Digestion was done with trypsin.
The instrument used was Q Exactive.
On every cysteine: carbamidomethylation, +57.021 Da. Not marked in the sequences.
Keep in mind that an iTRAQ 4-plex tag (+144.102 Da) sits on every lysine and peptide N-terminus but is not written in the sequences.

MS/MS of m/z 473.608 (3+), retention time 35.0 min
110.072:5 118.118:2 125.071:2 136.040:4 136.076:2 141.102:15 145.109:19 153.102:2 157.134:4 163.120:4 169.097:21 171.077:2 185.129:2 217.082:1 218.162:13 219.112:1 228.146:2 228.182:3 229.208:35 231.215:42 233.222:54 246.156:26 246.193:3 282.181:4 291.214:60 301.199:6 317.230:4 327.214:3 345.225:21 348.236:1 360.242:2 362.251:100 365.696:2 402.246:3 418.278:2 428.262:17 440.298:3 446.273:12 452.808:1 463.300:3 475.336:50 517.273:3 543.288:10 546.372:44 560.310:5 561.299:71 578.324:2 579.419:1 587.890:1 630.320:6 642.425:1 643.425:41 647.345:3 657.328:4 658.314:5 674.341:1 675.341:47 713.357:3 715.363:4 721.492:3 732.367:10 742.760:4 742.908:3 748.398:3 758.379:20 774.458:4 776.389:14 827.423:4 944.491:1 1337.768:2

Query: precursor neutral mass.
Applying (m/z − 1.00728) × 3 yields 1417.802 Da.

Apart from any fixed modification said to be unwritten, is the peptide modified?
None.

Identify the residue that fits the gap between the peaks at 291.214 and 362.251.
The spacing comes out at 71.037. That corresponds to alanine (A), residue mass 71.037.

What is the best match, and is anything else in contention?
TVTDNTPAIAK
Confidence: 99%

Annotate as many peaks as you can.
141.102 is internal PA-CO | 145.109 is intact tag | 157.134 is internal AI-CO | 169.097 is internal PA | 185.129 is internal AI | 217.082 is internal TD | 218.162 is a1 | 246.156 is b1 | 282.181 is internal PAI | 291.214 is y1 | 317.230 is a2 | 327.214 is b2-H2O | 345.225 is b2 | 362.251 is y2 | 418.278 is a3 | 428.262 is b3-H2O | 446.273 is b3 | 475.336 is y3 | 543.288 is b4-H2O | 546.372 is y4 | 561.299 is b4 | 578.324 is y10-H2O++ | 643.425 is y5 | 647.345 is a5 | 657.328 is b5-H2O | 658.314 is b5-NH3 | 675.341 is b5 | 748.398 is a6 | 758.379 is b6-H2O | 776.389 is b6

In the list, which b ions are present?
b1, b2, b3, b4, b5 and b6.

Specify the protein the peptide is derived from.
TraC (D5K9F4), residues 479 to 489; number of other genes with the same peptide: 1.